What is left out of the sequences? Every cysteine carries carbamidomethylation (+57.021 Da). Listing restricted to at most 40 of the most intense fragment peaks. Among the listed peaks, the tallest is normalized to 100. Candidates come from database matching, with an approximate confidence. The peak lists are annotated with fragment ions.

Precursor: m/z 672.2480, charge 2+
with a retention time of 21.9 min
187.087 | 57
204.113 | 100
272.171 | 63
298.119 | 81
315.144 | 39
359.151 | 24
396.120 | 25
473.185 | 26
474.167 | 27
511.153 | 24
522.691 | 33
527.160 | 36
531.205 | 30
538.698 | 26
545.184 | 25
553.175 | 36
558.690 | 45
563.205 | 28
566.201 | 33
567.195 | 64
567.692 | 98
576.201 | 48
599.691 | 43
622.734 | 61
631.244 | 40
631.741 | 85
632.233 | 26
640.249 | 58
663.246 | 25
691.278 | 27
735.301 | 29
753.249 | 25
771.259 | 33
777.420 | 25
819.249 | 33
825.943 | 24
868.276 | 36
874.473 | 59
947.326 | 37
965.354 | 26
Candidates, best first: unidentified
Neutral mass: 1342.481 Da

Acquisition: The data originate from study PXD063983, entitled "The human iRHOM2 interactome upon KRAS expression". Sample from Homo sapiens. Anti-HA immunoprecipitation from DDM RIPA lysates; on-bead urea denaturation, TCEP/chloroacetamide, LysC/trypsin digest, HLB desalting; nanoLC C18 50 cm, 60 min gradient, Q Exactive DDA top10 HCD. Sample details: material: cells (anti-HA immunoprecipitate); genotype: HA-iRhom2 wild type; treatment: KRAS G12V expression; medium: DMEM high glucose with 10% FBS; extract: anti-HA pull-down, on-bead tryptic digest. Digestion was done with trypsin. Mass spectrometer: Q Exactive. Fragmentation method: HCD.